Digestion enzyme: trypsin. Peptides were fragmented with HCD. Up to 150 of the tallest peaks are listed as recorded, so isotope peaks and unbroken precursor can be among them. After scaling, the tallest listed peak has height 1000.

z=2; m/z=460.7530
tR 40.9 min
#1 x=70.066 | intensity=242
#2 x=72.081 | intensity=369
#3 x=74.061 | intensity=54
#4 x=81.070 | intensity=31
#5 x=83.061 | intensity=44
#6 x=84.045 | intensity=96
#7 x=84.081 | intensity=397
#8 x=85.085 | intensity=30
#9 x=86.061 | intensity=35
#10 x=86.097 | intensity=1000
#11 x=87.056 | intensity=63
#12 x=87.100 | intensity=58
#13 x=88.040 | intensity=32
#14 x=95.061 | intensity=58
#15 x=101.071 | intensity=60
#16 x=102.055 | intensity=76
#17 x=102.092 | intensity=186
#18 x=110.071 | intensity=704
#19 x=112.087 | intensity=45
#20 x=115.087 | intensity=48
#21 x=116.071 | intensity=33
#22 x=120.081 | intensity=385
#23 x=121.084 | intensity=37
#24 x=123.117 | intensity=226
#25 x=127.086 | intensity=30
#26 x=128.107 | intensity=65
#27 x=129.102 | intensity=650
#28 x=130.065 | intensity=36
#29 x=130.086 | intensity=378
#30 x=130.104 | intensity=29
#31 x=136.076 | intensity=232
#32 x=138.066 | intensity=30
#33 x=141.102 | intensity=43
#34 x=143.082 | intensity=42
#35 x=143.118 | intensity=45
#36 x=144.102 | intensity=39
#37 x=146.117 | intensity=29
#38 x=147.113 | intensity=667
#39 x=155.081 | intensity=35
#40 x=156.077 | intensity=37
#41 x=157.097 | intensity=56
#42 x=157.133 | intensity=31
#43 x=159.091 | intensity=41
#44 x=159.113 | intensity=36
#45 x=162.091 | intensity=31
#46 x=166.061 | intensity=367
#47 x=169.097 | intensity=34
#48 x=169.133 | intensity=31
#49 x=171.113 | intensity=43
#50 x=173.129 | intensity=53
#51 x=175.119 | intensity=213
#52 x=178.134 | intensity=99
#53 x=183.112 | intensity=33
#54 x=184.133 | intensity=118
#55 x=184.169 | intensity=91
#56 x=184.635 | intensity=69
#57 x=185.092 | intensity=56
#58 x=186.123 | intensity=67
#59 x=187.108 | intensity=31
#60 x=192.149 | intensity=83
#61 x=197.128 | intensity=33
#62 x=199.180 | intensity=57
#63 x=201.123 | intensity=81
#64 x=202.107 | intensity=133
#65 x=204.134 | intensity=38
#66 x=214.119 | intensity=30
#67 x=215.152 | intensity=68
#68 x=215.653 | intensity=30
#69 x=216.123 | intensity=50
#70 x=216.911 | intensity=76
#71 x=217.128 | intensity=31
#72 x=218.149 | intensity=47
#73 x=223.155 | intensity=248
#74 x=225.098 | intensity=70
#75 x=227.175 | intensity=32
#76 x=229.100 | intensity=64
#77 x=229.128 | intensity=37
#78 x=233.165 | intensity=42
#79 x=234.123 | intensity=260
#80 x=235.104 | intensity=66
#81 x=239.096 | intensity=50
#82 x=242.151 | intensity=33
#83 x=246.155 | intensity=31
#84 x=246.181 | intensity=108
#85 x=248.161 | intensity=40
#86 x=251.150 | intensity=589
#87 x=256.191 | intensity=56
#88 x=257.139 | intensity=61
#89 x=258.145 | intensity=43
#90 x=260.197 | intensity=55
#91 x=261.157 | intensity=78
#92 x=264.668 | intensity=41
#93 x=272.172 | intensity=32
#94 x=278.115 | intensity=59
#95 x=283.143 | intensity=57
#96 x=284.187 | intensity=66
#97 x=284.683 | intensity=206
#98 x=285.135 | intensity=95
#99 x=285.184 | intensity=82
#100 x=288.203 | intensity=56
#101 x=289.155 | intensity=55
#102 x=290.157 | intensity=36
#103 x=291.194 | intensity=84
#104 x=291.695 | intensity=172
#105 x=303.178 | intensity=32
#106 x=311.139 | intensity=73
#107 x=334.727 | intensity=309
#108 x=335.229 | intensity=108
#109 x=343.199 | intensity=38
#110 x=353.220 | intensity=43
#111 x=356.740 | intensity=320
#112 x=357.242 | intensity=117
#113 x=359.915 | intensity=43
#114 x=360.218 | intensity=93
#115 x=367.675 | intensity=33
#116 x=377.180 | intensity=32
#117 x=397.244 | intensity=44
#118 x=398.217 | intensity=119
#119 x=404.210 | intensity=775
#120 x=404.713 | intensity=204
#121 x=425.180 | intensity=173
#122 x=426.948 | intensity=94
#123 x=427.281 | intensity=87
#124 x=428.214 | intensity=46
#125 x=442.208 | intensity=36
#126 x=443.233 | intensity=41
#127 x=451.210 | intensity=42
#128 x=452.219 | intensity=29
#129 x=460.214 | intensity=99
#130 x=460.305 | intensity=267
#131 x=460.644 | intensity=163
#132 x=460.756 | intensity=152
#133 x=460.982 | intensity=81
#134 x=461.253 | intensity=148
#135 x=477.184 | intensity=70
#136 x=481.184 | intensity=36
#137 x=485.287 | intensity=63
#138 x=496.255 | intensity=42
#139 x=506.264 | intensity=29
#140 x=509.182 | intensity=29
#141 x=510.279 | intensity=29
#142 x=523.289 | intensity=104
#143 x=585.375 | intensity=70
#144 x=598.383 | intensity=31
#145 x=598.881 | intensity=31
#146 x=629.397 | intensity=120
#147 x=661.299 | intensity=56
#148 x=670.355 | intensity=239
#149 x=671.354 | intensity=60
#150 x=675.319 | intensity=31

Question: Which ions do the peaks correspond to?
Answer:
147.113: y1 +K
246.181: y2 +V
523.289: y4 +YN
670.355: y5 +F
404.210: y6++ +H
251.150: b2 +LH
398.217: b3 +F
675.319: b5 +YN
129.102: y1-H2O
130.086: y1-NH3
343.199: y3-NH3
506.264: y4-NH3
223.155: a2
186.123: NV-CO internal
214.119: NV internal
257.139: HF-CO internal
278.115: YN internal
283.143: FY-CO internal
285.135: HF internal
311.139: FY internal
377.180: YNV internal
425.180: FYN internal
72.081: immonium V
84.081: immonium K-NH3
86.097: immonium L/I
87.056: immonium N
110.071: immonium H
120.081: immonium F
136.076: immonium Y
85.085: immonium K-NH3 M+1
87.100: immonium L/I M+1
121.084: immonium F M+1
130.104: y1-H2O M+1
404.713: y6++ M+1
671.354: y5 M+1

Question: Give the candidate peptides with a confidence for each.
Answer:
#1 LHFYNVK: near certain

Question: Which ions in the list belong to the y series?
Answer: y1, y2, y4, y5 and y6.

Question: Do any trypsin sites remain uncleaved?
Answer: Zero.